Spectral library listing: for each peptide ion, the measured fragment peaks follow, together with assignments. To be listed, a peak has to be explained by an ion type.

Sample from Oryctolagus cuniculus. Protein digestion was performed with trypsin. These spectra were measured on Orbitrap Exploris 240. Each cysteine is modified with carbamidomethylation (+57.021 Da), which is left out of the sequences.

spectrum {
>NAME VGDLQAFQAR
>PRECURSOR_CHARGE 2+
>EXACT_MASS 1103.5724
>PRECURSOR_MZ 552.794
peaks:
1005.5101, 231 = y9+
948.4911, 105 = y8+
833.4686, 150 = y7+
720.3812, 390 = y6+
703.3510, 121 = y6-NH3+
592.3222, 411 = y5+
521.2858, 164 = y4+
496.2362, 61 = b5-NH3+
272.1245, 357 = b3+
175.1190, 859 = y1+
158.0922, 184 = y1-NH3+
157.0953, 88 = b2+
129.1024, 948 = a2+
120.0809, 999 = imm. F
112.0871, 114 = imm. R-NH3
}
Confidence: 99%

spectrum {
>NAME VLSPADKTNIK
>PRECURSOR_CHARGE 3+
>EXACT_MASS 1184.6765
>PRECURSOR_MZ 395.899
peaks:
886.5086, 68 = y8+
789.4468, 324 = y7+
771.4397, 30 = y7-H2O+
718.4097, 316 = y6+
701.3859, 39 = y6-NH3+
700.4057, 31 = y6-H2O+
487.2721, 86 = y9++
475.2890, 154 = y4+
443.7538, 246 = y8++
434.7480, 31 = y8-H2O++
374.2402, 38 = y3+
359.7096, 36 = y6++
284.1241, 49 = internal PAD
260.1968, 159 = y2+
256.1288, 47 = internal SPA
238.1183, 45 = internal SPA-H2O
213.1598, 113 = b2+
185.1649, 458 = a2+
147.1128, 453 = y1+
130.0863, 390 = y1-NH3+
129.1022, 999 = y1-H2O+
}
Confidence: 99%

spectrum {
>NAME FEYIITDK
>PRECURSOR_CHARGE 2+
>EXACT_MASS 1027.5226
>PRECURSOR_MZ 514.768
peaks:
881.4640, 40 = y7+
752.4204, 112 = y6+
589.3576, 63 = y5+
476.2730, 134 = y4+
406.1983, 23 = internal EYI
363.1878, 183 = y3+
277.1184, 124 = b2+
262.1402, 91 = y2+
249.1237, 253 = a2+
244.1303, 27 = y2-H2O+
147.1129, 363 = y1+
136.0758, 311 = imm. Y
130.0863, 268 = y1-NH3+
129.1023, 432 = y1-H2O+
120.0808, 999 = imm. F
}
Confidence: 99%

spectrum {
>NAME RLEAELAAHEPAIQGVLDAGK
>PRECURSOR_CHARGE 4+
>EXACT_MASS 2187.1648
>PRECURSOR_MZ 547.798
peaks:
1120.5765, 176 = b10+
1092.5775, 64 = a10+
991.5303, 88 = b9+
854.4742, 496 = b8+
826.4833, 80 = a8+
787.4295, 40 = y8+
783.4431, 85 = b7+
770.4075, 189 = y8-NH3+
701.3847, 84 = b13++
659.3719, 368 = y7+
644.8359, 770 = b12++
609.3173, 559 = b11++
602.3449, 61 = y6+
599.3156, 112 = b5+
560.7907, 999 = b10++
503.2828, 304 = y5+
496.2696, 360 = b9++
470.2768, 41 = b4+
390.1985, 263 = y4+
385.2120, 88 = y8-H2O++
356.7021, 35 = b6++
300.1585, 35 = b5++
285.1578, 32 = internal QGV
275.1711, 297 = y3+
267.1103, 41 = internal HE
252.1416, 37 = y5++
229.1187, 53 = internal LD
204.1355, 159 = y2+
201.1241, 44 = internal LD-CO
187.1094, 32 = y2-NH3+
186.0876, 34 = internal QG
169.0975, 110 = internal PA
157.0968, 48 = internal GV
147.1129, 229 = y1+
141.1027, 55 = internal PA-CO
130.0867, 122 = y1-NH3+
129.1021, 301 = y1-H2O+
129.0666, 32 = internal AG
110.0714, 541 = imm. H
}
Confidence: 99%

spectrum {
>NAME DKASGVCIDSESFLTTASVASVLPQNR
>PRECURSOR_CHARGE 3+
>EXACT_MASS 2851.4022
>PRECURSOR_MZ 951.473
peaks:
1509.6925, 155 = b14+
1396.6029, 193 = b13+
1343.7158, 133 = y13+
1242.6846, 102 = y12+
1141.6433, 221 = y11+
1070.5997, 421 = y10+
983.5613, 218 = y9+
946.4429, 100 = b9+
884.4985, 958 = y8+
847.3984, 88 = b16-H2O++
831.4028, 101 = b8+
813.4583, 572 = y7+
755.3488, 73 = b14++
726.4258, 262 = y6+
627.3600, 616 = y5+
610.3325, 73 = y5-NH3+
558.2924, 166 = b6+
514.2740, 999 = y4+
497.2468, 264 = y4-NH3+
274.1210, 79 = internal CI
258.1447, 85 = internal ASV
246.1275, 75 = internal CI-CO
244.1309, 77 = b2+
240.1356, 104 = internal ASV-H2O
226.1183, 184 = b2-H2O+
215.1402, 79 = internal LT
211.1442, 78 = internal LP
200.1405, 69 = internal KA
197.1285, 97 = internal LT-H2O
187.1435, 68 = internal LT-CO
183.1499, 105 = internal LP-CO
175.1193, 449 = y1+
173.0927, 66 = internal TA
155.0818, 89 = internal TA-H2O
133.0436, 149 = imm. C(cam)
120.0808, 618 = imm. F
}
Confidence: 98%